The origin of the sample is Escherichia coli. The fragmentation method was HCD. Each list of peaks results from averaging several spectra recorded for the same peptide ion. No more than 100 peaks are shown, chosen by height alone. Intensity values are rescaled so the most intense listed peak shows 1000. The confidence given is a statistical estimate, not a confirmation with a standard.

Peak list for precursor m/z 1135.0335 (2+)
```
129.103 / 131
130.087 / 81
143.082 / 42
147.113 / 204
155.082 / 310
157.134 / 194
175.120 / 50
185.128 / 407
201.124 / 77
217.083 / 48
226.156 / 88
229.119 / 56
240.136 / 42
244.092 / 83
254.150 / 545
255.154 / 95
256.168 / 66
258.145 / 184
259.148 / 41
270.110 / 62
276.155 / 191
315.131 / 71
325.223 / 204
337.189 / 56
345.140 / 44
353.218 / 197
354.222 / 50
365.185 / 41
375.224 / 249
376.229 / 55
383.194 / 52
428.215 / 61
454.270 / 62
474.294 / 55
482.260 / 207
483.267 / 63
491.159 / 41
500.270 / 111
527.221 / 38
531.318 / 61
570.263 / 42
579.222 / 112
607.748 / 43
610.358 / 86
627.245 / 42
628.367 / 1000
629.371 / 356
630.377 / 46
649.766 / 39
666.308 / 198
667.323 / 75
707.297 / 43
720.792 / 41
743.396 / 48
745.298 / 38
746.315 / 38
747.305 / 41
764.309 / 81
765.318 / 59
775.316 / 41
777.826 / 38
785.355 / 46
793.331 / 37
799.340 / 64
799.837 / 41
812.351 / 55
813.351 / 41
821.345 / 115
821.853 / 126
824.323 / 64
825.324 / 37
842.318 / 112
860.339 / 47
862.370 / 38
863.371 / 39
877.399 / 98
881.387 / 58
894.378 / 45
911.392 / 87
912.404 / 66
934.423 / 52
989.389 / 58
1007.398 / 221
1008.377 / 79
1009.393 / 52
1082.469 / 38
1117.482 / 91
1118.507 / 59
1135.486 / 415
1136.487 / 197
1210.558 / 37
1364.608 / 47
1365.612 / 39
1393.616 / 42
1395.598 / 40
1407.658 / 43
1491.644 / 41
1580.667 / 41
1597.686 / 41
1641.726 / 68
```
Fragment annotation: 147.11 = y1 +K, 276.16 = y2 +E, 375.22 = y3 +V, 474.29 = y4 +V, 531.32 = y5 +G, 628.37 = y6 +P, 743.40 = y7 +D, 185.13 = b2 +IA, 256.17 = b3 +A, 428.22 = b5 +GD, 1641.73 = b17, 129.10 = y1-H2O, 130.09 = y1-NH3, 258.15 = y2-H2O, 610.36 = y6-H2O, 157.13 = a2, 244.09 = internal AGD, 254.15 = internal PGV, 270.11 = internal DPG, 315.13 = internal AAGD, 345.14 = internal AGDT, 353.22 = internal PGVV, 482.26 = internal PGVVE, 255.15 = internal PGV 13C, 259.15 = y2-H2O 13C, 354.22 = internal PGVV 13C, 376.23 = y3 13C, 483.27 = internal PGVVE 13C, 629.37 = y6 13C, 630.38 = y6 13C2
Peptide: IAAGDTSNLGDTSTLADPGVVEK + a potassium ion in place of a proton (+37.956 Da) (site open)
P(correct): 0.90
Protein's organism: Escherichia coli